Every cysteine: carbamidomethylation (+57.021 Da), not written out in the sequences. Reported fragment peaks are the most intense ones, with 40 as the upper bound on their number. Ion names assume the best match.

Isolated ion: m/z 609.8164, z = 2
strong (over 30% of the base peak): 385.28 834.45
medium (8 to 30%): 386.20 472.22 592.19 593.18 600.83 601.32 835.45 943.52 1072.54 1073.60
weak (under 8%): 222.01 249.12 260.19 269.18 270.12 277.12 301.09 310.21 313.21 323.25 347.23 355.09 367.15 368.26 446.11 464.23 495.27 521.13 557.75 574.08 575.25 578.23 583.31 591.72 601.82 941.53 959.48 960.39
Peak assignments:
| m/z | ion |
|---|---|
| 260.19 | y2 |
| 270.12 | b2 |
| 347.23 | y3 |
| 367.15 | b3-H2O |
| 368.26 | b3-NH3 |
| 385.28 | b3 |
| 386.20 | b3 isotope |
| 464.23 | b4-H2O |
| 583.31 | a5 |
| 600.83 | precursor-H2O++ |
| 834.45 | y8 |
| 835.45 | y8 isotope |
| 941.53 | b9-H2O |
| 959.48 | b9 |
| 960.39 | b9 isotope |
| 1072.54 | b10 |
| 1073.60 | b10 isotope |
Assignment: RLDPESSSSLK
Confidence: 99%
Modifications: none
Elemental formula: C50H87N15O20
Monoisotopic mass: 1217.6252 Da
Mass error: -5.7 ppm
Bonds covered: 5 of 10
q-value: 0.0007
Species: Prymnesium parvum
Precursor neutral mass: 1217.618 Da
Stretches of unproven order: R1-L2, P4-S8

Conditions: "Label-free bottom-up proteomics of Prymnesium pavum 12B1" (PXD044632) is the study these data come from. Sample: Prymnesium parvum. Sample details: strain: 12B1; material: lyophilized cell pellet; extract: tryptic peptides (urea/SDS lysate). Proteolysis: trypsin. How were the spectra acquired? On Orbitrap Fusion, using CID. Low-resolution MS/MS; allow 0.5 m/z on fragment masses.